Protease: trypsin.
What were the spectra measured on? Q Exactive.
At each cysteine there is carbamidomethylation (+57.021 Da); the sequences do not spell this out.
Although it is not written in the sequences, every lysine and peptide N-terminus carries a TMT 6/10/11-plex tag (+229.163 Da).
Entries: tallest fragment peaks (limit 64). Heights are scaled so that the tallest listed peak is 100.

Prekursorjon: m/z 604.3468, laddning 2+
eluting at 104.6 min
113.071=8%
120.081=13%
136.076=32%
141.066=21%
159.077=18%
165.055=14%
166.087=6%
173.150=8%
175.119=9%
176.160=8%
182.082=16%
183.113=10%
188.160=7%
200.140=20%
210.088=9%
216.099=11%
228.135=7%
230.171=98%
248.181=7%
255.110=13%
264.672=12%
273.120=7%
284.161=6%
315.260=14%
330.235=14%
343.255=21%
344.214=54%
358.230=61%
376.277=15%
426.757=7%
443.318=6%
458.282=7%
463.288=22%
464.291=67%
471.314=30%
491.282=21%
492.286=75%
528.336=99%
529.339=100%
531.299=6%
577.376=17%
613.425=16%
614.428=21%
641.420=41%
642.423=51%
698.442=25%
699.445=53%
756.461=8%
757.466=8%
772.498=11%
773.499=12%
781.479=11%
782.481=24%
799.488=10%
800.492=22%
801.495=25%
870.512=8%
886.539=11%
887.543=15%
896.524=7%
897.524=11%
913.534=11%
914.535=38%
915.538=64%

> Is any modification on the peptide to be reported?
No.

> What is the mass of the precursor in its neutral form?
By the relation M = (m/z − 1.00728) × 2, M is 1206.679 Da.

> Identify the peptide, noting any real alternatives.
QLGLGTNIY
Assignment confidence: near certain

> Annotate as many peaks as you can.
182.082: y_1, 358.230: b_1, 471.314: b_2, 528.336: b_3, 641.420: b_4, 698.442: b_5, 799.488: b_6, 913.534: b_7, 781.479: b_6-H2O, 330.235: a_1, 443.318: a_2, 613.425: a_4, 228.135: int GLG, 255.110: int GTN-H2O, 273.120: int GTN, 136.076: imm. Y, 230.171: intact tag

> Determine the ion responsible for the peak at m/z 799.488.
Peak at m/z 799.488, assigned b_6: the first 6 residues (QLGLGT), charge 1+.

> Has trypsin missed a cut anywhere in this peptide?
No site was missed.

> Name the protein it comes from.
Plasma membrane ATPase 1 (PMA1, P05030), residues 571 to 579 (other genes whose proteins hold it: 1).